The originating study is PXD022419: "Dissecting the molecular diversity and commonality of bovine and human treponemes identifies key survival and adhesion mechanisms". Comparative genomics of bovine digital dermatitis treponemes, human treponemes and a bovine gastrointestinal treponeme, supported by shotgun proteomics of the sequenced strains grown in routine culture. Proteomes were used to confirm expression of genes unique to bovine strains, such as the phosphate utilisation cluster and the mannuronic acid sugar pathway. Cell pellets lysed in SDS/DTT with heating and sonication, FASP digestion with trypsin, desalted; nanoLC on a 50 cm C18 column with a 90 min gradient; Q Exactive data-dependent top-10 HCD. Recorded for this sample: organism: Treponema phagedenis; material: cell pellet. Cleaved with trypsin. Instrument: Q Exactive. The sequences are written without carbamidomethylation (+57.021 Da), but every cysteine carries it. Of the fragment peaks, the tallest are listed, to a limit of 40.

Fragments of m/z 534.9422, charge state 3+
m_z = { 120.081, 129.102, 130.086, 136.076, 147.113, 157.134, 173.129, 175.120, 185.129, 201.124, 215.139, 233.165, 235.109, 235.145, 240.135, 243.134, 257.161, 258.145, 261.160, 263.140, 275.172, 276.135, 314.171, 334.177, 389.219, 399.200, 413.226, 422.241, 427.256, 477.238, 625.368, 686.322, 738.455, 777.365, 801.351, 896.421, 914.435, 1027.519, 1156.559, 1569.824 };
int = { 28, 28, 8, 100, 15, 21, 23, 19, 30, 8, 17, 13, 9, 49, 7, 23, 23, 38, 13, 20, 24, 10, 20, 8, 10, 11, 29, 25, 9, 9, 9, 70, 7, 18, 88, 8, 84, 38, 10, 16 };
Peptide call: VYALEILN(+0.98)GTDTHR [confident, 99%]
Mods: deamidation on N8 | Calculated mass: 1601.8049 Da | Error: -0.1 ppm | Explained intensity: 66% | Cleavages seen: 9 of 13 | Observed mass: 1601.805 Da | Order taken from the database: V1-Y2, G9-D11, T12-H13
What each peak is: {"y_1+": 175.120, "y_3+": 413.226, "y_6+": 686.322, "y_7+": 801.351, "y_8+": 914.435, "y_9+": 1027.519, "y_10+": 1156.559, "b_2+": 263.140, "b_3+": 334.177, "y_8-H2O+": 896.421, "a_2+": 235.145, "internal AL-CO": 157.134, "internal AL": 185.129, "internal LE-CO": 215.139, "internal YA": 235.109, "internal LE": 243.134, "internal ALE": 314.171, "internal ALEI": 427.256, "internal YALE": 477.238, "imm. Y": 136.076}